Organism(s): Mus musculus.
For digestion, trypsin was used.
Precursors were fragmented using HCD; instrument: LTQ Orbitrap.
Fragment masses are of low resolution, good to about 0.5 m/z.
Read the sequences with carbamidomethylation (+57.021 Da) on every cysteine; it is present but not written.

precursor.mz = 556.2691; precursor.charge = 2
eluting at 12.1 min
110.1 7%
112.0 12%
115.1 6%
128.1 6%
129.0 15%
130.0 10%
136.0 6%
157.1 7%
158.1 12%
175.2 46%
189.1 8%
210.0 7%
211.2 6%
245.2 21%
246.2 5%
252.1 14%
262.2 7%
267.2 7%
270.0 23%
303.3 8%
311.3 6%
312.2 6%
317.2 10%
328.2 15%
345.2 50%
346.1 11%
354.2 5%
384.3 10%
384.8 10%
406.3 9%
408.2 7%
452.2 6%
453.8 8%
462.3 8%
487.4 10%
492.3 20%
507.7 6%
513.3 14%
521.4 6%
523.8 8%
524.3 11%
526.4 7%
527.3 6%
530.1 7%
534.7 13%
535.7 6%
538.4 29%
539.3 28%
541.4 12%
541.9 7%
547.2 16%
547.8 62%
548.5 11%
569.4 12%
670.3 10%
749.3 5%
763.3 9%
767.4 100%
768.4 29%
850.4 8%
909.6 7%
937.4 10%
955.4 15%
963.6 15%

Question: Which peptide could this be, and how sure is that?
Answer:
#1 MGRPTYGSSR | 0.99

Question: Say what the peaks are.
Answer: y(1) at 175.2; y(2) at 262.2; y(4) at 406.3; y(5) at 569.4; y(6) at 670.3; y(7) at 767.4; y(7)^2+ at 384.3; y(8)^2+ at 462.3; b(2) at 189.1; b(3) at 345.2; b(7) at 763.3; b(8) at 850.4; b(9) at 937.4; y(1)-NH3 at 158.1; y(2)-NH3 at 245.2; y(7)-H2O at 749.3; y(9)-NH3 at 963.6; b(3)-NH3 at 328.2; b(5)-NH3 at 526.4; a(3) at 317.2; a(9) at 909.6; parent-H2O^2+ at 547.2; immonium Y at 136.0; y(7) 13C at 768.4

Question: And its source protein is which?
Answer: Transformer-2 protein homolog beta (Tra2b, P62996), residues 208 to 217.